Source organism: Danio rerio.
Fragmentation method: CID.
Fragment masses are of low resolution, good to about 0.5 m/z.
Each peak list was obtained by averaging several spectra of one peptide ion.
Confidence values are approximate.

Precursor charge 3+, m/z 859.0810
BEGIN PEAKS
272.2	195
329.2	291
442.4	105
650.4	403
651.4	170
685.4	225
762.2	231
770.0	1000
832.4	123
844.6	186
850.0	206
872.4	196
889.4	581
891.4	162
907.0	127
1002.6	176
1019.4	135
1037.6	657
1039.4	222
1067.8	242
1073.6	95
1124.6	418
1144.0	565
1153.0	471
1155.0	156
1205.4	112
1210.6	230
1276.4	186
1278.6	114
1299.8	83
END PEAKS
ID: GELFC[Carbamidomethyl]DPAFPAAPEALGFNELGPR 90%
Modified residues: carbamidomethylation on C5
Elemental formula: C117H171N29O35S
Calculated monoisotopic mass: 2574.2213 Da
Cleavages seen: 11 of 23
What each peak is:
| m/z | ion |
|---|---|
| 272.2 | y2 |
| 329.2 | y3 |
| 442.4 | y4 |
| 650.4 | y12²⁺ |
| 685.4 | y6 |
| 770.0 | y15²⁺ |
| 832.4 | y7 |
| 889.4 | y8 |
| 1002.6 | y9 |
| 1019.4 | b9-H2O |
| 1037.6 | b9 |
| 1067.8 | b20²⁺ |
| 1073.6 | y10 |
| 1144.0 | b22-H2O²⁺ |
| 1153.0 | b22²⁺ |
| 1205.4 | b11 |
| 1299.8 | y12 |